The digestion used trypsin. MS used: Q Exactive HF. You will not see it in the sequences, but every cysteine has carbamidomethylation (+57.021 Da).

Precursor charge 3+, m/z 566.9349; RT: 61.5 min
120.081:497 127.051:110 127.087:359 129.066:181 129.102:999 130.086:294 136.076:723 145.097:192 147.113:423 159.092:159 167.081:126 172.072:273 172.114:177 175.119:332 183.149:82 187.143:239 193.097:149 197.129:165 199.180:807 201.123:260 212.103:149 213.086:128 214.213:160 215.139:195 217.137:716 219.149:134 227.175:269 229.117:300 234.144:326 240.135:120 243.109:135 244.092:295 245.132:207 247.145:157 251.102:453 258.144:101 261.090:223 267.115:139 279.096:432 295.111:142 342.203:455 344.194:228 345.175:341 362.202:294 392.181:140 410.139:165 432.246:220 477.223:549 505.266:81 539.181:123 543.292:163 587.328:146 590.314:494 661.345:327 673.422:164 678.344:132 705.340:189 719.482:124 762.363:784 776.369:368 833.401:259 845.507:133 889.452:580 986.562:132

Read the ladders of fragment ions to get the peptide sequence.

The precursor's neutral mass is 1697.783 Da, given m/z 566.9349 and charge 3+.

For the y series, read from the C-terminus and start from water plus a proton (19.018):
y1 147.113: +128.095 = K
y2 234.144: +87.031 = S
y3 362.202: +128.058 = Q
y4 477.223: +115.021 = D
y5 590.314: +113.091 = L/I
y6 705.340: +115.026 = D
y7 762.363: +57.023 = G
y8 833.401: +71.038 = A
Remainder from the last y ion to MH+: 865.39 = a gap, not read here

The b ions, taken from the N-terminus, build up from a proton (1.007):
b2 227.175: +226.168 = a mass that would fit L/I + L/I
b3 342.203: +115.028 = D
b4 505.266: +163.063 = Y

b 505.266 plus y 833.401 differs from the neutral mass plus two protons by 361.13 = a gap, not read here

What the steps support is <gap 226.168>DY<gap 361.13>AGDLDQSK; they leave the rest open. I and L are not distinguished.

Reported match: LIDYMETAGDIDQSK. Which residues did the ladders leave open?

226.168: LI, 226.168 by calculation
361.13: MET, 361.131 by calculation
The peptide's calculated mass is 1697.782 Da.

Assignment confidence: 99%
Peak labels: 129.10 y1-H2O, 130.09 y1-NH3, 136.08 immonium Y, 147.11 y1, 199.18 a2, 227.18 b2, 234.14 y2, 244.09 internal AGD, 342.20 b3, 344.19 y3-H2O, 345.18 y3-NH3, 362.20 y3, 392.18 internal IDY, 410.14 internal DYM, 477.22 y4, 505.27 b4, 539.18 internal DYME, 590.31 y5, 705.34 y6, 762.36 y7, 833.40 y8